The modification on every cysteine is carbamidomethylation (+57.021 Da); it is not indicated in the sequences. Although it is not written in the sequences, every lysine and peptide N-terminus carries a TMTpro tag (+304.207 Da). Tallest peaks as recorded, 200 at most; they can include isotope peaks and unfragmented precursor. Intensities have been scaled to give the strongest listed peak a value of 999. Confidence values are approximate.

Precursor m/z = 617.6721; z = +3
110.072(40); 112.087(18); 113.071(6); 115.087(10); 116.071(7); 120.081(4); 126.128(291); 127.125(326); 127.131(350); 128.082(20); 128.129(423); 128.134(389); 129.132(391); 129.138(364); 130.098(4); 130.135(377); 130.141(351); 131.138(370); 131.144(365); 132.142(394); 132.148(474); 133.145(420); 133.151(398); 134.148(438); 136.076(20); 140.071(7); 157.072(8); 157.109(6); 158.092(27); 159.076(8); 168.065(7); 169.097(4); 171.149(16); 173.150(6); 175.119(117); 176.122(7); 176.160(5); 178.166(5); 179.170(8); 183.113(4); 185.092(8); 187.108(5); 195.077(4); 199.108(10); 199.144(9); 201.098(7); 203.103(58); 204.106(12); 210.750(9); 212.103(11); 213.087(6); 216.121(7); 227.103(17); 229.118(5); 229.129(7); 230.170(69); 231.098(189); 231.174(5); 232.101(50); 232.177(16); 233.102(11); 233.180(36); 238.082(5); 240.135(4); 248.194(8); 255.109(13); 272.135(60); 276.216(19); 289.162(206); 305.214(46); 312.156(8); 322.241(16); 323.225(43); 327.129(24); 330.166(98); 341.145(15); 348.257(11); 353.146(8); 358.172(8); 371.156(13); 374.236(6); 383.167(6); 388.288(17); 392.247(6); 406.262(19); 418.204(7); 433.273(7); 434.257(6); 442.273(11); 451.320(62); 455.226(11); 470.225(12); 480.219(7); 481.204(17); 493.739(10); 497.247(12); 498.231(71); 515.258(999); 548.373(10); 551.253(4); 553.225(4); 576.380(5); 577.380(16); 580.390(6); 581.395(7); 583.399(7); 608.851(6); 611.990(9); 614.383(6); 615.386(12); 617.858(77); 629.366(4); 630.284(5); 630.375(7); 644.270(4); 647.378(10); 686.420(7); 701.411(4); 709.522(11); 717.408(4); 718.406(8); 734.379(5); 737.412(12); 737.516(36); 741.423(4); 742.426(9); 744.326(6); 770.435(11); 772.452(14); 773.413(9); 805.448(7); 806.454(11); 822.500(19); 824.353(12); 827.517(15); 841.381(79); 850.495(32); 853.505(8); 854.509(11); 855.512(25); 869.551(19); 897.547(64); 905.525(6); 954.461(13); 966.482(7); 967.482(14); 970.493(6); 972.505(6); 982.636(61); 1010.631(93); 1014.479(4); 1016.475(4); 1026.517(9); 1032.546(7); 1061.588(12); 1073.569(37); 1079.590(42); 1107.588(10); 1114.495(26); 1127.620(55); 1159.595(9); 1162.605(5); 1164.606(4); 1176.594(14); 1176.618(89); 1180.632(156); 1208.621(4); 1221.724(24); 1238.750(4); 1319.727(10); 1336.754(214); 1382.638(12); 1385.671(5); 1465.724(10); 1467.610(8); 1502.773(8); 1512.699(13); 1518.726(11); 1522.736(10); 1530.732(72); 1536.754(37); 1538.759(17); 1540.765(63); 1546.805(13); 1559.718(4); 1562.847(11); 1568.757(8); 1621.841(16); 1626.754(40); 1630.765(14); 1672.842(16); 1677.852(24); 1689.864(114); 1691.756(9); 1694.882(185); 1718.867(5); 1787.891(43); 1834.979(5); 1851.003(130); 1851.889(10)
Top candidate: KCLPNDPENR [near certain]
PTMs: only the fixed ones | Formula: C66[13C]14H133N19[15N]4O24S | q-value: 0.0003 | Protein match: Alpha-1-syntrophin (SNTA1, A0A9F2WJG2) | Protein's organism: Python bivittatus | Measured neutral mass: 1849.994 Da
Labelled peaks:
175.119	y1
289.162	y2
418.204	y3
515.258	y4
630.284	y5
744.326	y6
841.381	y7
954.461	y8
1114.495	y9
737.516	b1
897.547	b2
1010.631	b3
1221.724	b5
1336.754	b6
717.408	b7(2+)
1562.847	b8
157.109	y1-H2O
158.092	y1-NH3
272.135	y2-NH3
497.247	y4-H2O
498.231	y4-NH3
824.353	y7-NH3
1319.727	b6-NH3
773.413	b8-NH3(2+)
709.522	a1
869.551	a2
982.636	a3
1851.003	parent
185.092	int. DP-CO
199.108	int. PE-CO
212.103	int. PN
213.087	int. DP
227.103	int. PE
327.129	int. PND
341.145	int. PEN
553.225	int. PNDPE
112.087	Imm-R-NH3
305.214	tag ion
126.128	reporter ion
127.125	reporter ion
127.131	reporter ion
128.129	reporter ion
128.134	reporter ion
129.132	reporter ion
129.138	reporter ion
130.135	reporter ion
130.141	reporter ion
131.138	reporter ion
131.144	reporter ion
132.142	reporter ion
132.148	reporter ion
133.145	reporter ion
133.151	reporter ion
134.148	reporter ion
176.122	y1 13C

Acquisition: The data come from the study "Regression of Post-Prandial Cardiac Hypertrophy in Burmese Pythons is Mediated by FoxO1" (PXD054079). The sample was obtained from Python bivittatus. Conditions of this sample: material: heart ventricle tissue; mixed: pooled feeding timepoints (TMT multiplex). Proteolysis: trypsin. Spectrometer: Q Exactive HF-X. Processing: isotope clusters collapsed and converted to charge 1; other peaks left as measured.